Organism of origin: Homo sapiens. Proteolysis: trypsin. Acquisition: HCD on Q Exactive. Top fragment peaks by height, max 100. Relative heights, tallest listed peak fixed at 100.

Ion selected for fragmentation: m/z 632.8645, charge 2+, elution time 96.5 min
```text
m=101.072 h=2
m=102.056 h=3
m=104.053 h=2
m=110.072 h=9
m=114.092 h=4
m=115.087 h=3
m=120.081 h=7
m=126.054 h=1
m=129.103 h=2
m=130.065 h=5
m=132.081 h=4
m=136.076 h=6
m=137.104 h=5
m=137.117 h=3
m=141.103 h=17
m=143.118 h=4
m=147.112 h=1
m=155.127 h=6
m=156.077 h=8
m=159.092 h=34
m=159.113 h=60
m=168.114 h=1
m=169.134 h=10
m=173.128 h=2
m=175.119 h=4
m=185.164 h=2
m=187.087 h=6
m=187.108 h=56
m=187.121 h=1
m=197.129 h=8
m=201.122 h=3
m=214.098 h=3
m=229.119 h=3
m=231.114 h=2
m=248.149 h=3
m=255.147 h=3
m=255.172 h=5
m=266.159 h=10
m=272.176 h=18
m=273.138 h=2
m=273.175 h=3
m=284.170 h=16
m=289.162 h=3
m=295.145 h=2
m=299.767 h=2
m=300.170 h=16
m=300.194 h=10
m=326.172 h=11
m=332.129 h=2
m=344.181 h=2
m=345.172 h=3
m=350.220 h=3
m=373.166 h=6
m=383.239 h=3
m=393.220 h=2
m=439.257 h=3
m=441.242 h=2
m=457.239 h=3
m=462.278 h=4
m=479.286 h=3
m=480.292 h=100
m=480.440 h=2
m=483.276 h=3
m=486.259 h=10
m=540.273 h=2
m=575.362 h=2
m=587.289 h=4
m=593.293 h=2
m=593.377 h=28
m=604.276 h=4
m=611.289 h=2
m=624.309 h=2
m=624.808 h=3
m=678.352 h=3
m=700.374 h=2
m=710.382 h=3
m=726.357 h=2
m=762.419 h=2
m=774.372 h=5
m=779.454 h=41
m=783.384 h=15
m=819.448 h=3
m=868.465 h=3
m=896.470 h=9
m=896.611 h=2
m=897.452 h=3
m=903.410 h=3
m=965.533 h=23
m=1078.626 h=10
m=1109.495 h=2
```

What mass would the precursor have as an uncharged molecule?
Subtract 1.00728 from the m/z and multiply the result by 2: 1263.714 Da.

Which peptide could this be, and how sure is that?
- SVLWWLPVEK[+8.0142] 0.99

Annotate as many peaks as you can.
102.056 -> imm E | 137.117 -> y1-H2O | 155.127 -> y1 | 159.092 -> imm W | 159.113 -> a2 | 169.134 -> PV-CO internal | 187.108 -> b2 | 197.129 -> PV internal | 201.122 -> VE-CO internal | 229.119 -> VE internal | 266.159 -> y2-H2O | 272.176 -> LW-CO internal | 284.170 -> y2 | 300.170 -> LW internal | 300.194 -> b3 | 326.172 -> PVE internal | 345.172 -> WW-CO internal | 373.166 -> WW internal | 383.239 -> y3 | 439.257 -> LPVE internal | 462.278 -> y4-H2O | 480.292 -> y4 | 483.276 -> y7²⁺ | 575.362 -> y5-H2O | 593.377 -> y5 | 779.454 -> y6 | 965.533 -> y7 | 1078.626 -> y8

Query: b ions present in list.
b2 and b3.